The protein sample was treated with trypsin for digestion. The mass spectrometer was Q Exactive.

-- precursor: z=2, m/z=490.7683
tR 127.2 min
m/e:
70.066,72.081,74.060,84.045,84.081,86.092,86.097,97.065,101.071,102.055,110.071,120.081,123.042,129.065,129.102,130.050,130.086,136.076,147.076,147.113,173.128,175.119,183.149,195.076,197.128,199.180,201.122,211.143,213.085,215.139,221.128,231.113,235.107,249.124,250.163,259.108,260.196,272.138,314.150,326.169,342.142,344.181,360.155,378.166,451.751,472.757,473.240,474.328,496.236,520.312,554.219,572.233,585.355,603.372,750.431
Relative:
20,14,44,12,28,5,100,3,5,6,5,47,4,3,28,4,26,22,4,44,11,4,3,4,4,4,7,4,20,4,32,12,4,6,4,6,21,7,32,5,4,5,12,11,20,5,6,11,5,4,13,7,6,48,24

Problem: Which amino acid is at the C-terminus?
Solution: Lysine (K).

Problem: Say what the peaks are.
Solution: 74.06 imm(T); 84.05 imm(E-H2O); 84.08 imm(K-NH3); 86.10 imm(L/I); 102.06 a1+; 120.08 imm(F); 129.10 y1-H2O+; 130.05 b1+; 130.09 y1-NH3+; 147.11 y1+; 197.13 internal TL-H2O; 213.09 b2-H2O+; 215.14 internal TL; 221.13 internal TF-CO; 231.11 internal TF-H2O; 249.12 internal TF; 260.20 y2+; 326.17 internal ETL-H2O; 344.18 internal ETL; 360.16 b3-H2O+; 378.17 b3+; 474.33 y4+; 585.36 y5-H2O+; 603.37 y5+

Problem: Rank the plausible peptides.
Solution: [+42.0106]-STFETLIK 0.99

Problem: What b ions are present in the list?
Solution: b1 and b3.